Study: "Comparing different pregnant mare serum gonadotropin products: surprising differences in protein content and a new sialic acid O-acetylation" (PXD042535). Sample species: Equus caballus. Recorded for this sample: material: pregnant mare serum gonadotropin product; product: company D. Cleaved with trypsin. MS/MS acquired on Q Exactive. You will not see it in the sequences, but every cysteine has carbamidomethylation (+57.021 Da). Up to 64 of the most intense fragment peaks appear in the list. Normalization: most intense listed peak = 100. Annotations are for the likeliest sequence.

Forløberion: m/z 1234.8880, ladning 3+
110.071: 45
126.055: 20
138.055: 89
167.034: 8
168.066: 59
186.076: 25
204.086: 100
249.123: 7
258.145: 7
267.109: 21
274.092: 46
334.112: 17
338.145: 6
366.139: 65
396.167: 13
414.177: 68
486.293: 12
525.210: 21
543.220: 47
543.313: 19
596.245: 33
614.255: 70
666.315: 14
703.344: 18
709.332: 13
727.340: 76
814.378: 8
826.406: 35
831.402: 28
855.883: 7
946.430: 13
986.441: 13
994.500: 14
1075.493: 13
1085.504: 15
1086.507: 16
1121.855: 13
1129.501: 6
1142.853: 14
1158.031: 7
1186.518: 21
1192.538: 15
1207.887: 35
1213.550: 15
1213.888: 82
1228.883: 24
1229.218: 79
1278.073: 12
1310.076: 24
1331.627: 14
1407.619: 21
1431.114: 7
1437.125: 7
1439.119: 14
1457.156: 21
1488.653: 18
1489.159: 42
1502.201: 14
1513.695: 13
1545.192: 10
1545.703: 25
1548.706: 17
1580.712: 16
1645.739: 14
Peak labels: 1229.218 [parent-NH3(3+)], 727.340 [b6], 614.255 [b5], 414.177 [b3], 543.220 [b4], 110.071 [immonium H], 1489.159 [y25(2+)+i], 826.406 [b7], 596.245 [b5-H2O], 831.402 [y7], 1545.703 [y26(2+)+i], 1228.883 [parent-H2O(3+)], 267.109 [internal HE], 525.210 [b4-H2O], 1186.518 [b20(2+)], 543.313 [y5], 703.344 [y6], 1488.653 [y25(2+)], 1580.712 [y27(2+)], 1086.507 [b9+i], 1213.550 [parent-CH4SO(3+)], 1085.504 [b9], 1331.627 [y11], 1439.119 [y24(2+)], 666.315 [y11(2+)], 1142.853 [y29(3+)], 946.430 [y8], 396.167 [b3-H2O], 986.441 [b8], 709.332 [b6-H2O], 486.293 [y4], 1545.192 [y26(2+)], 814.378 [y7-NH3], 258.145 [y2-H2O], 249.123 [a2], 855.883 [y14(2+)], 1158.031 [y19(2+)], 338.145 [internal HEA]
First choice: EFHEAIVCVGMDKSEIM[+15.9949]YTDEKQDQCGPLEK
Certainty: 85%
Alternatives: EFHEAIVCVGM[+15.9949]DKSEIMYTDEKQDQCGPLEK (10%)
The doubt is over which residue is modified.
Modifications: oxidation on M17
Calculated mass: 3701.6358 Da
Explained intensity: 55%
Backbone bonds with an ion: 16 of 30
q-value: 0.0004
From protein: Lipocalin/cytosolic fatty-acid binding domain-containing protein (LOC100050100, A0A9L0RPN5)
Species: Equus caballus